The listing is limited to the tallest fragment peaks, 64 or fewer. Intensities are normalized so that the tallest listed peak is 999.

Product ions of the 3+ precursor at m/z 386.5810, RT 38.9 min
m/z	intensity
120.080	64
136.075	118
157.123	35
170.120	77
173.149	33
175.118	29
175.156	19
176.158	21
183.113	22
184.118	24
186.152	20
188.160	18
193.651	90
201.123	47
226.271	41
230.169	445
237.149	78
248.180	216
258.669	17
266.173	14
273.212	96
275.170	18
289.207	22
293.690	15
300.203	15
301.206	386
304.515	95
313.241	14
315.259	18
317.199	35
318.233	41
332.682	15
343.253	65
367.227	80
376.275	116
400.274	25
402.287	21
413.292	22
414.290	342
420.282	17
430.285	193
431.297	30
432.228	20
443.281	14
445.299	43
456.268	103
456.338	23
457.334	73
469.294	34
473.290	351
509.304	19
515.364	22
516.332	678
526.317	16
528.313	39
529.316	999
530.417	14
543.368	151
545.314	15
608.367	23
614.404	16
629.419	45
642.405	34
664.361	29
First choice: [TMT6plex]-AIDLAS[Dehydrated]K[TMT6plex]
How sure: 0.90
Modified residues: a TMT 6/10/11-plex tag on the N-terminus, dehydration on S6 and a TMT 6/10/11-plex tag on K7
Molecular formula: C47[13C]8H94N10[15N]2O14
Mass error: -0.8 ppm
Share of listed intensity explained: 55%
Backbone bonds with an ion: 6 of 6
Protein's organism: Homo sapiens
Observed mass: 1156.721 Da
Labelled peaks: y1 at 376.275; y2 at 445.299; y3 at 516.332; y3 2+ at 258.669; y4 at 629.419; b1 at 301.206; b2 at 414.290; b3 at 529.316; b4 at 642.405; a1 at 273.212; a4 at 614.404; intact tag at 230.169

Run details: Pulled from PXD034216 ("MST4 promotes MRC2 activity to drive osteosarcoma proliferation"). The sample material stems from Homo sapiens. Experimental condition: strain: SaOS-2; material: osteosarcoma cells; tmt mix: MST4 overexpression and empty vector control, three replicates each. Digestion protease: trypsin. For these measurements the instrument was Orbitrap Fusion and fragmentation was done by HCD.